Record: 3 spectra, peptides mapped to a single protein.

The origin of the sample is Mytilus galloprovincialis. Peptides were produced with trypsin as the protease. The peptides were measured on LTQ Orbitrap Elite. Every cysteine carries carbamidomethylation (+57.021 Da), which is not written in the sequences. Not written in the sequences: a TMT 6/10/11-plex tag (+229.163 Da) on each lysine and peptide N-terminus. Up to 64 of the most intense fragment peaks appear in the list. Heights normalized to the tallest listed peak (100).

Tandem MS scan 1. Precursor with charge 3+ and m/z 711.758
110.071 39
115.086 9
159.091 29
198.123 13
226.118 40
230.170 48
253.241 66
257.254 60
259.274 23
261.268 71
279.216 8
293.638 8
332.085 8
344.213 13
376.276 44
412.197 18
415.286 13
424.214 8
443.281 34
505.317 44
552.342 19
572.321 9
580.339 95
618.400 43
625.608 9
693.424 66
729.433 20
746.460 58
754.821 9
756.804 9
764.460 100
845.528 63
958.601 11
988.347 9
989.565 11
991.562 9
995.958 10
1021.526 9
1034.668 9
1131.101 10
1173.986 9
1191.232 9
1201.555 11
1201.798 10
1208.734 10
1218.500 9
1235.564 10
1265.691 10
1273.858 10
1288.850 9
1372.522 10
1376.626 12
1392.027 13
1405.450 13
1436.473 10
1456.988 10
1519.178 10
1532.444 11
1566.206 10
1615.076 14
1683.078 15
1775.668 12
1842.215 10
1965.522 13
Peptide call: NVHLAPQWLVQLEK
Est. probability: 0.99
What each peak is:
376.276  y1
505.317  y2
618.400  y3
746.460  y4
845.528  y5
344.213  b1
443.281  b2
580.339  b3
693.424  b4
764.460  b5
989.565  b7
729.433  y4-NH3
415.286  a2
552.342  a3
198.123  int PQ-CO
226.118  int PQ
412.197  int PQW
110.071  imm H
159.091  imm W
230.170  intact tag

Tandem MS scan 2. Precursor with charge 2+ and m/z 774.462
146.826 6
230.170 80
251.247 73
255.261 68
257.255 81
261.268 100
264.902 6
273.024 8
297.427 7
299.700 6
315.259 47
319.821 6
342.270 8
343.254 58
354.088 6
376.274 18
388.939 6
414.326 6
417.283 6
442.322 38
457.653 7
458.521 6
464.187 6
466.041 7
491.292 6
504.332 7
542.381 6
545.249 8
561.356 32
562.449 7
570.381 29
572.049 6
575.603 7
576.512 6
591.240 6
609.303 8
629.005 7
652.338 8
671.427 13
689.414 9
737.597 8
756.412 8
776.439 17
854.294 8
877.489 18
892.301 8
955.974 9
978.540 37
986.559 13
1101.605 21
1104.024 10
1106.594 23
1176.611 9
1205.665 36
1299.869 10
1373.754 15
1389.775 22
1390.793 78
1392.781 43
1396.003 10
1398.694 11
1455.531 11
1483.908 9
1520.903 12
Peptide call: IVQTTSQGGAK
Est. probability: 0.99
What each peak is:
376.274  y1
504.332  y3
561.356  y4
689.414  y5
776.439  y6
877.489  y7
978.540  y8
1106.594  y9
1205.665  y10
343.254  b1
442.322  b2
570.381  b3
671.427  b4
1101.605  b9
315.259  a1
414.326  a2
542.381  a3
230.170  intact tag

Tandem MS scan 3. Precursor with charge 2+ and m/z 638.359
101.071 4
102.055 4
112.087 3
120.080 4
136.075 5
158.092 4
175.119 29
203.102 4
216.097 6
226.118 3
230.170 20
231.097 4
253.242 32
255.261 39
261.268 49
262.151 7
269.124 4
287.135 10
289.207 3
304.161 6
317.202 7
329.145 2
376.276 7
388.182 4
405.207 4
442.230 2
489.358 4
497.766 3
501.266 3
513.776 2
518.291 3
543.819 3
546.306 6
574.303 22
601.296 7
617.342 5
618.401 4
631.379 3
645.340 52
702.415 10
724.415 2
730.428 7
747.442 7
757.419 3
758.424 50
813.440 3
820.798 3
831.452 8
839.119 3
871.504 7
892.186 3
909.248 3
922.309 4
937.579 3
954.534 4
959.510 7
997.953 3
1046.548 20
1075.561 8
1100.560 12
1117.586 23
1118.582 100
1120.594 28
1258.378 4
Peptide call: SQEALITER
Est. probability: 0.99
What each peak is:
175.119  y1
304.161  y2
405.207  y3
518.291  y4
631.379  y5
702.415  y6
831.452  y7
959.510  y8
317.202  b1
574.303  b3
645.340  b4
758.424  b5
871.504  b6
158.092  y1-NH3
287.135  y2-NH3
388.182  y3-NH3
501.266  y4-NH3
813.440  y7-H2O
954.534  b7-H2O
289.207  a1
546.306  a3
617.342  a4
730.428  a5
329.145  int QEA
442.230  int QEAL
101.071  imm Q
102.055  imm E
112.087  imm R-NH3
230.170  intact tag

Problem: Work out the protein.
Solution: Dynein heavy chain 1, cytosolic (MGAL_10B028898, A0A8B6BRE7).